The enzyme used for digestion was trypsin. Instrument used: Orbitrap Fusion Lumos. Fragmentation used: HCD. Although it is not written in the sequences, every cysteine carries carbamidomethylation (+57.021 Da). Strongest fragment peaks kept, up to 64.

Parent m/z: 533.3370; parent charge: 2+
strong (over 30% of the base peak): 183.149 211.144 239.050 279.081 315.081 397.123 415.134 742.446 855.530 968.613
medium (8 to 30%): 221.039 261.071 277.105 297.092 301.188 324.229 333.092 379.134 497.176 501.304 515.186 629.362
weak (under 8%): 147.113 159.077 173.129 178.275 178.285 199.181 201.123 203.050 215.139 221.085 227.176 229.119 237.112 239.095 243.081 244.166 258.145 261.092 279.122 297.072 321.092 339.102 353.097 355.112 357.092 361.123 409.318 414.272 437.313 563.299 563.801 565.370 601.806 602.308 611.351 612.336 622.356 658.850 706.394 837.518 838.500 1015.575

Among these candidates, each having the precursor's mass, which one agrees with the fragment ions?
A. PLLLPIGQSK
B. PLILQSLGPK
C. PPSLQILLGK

The answer is B. Matched b and y ions: 8 for A, 13 for B and 2 for C.

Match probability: 99%
Peak labels: [(147.113, "y1"), (173.129, "SL-CO internal"), (183.149, "a2"), (199.181, "LI-CO internal"), (201.123, "SL internal"), (211.144, "b2"), (227.176, "LI internal"), (244.166, "y2"), (258.145, "SLG internal"), (301.188, "y3"), (324.229, "b3"), (409.318, "a4"), (414.272, "y4"), (437.313, "b4"), (501.304, "y5"), (565.370, "b5"), (611.351, "y6-H2O"), (612.336, "y6-NH3"), (629.362, "y6"), (742.446, "y7"), (837.518, "y8-H2O"), (838.500, "y8-NH3"), (855.530, "y8"), (968.613, "y9")]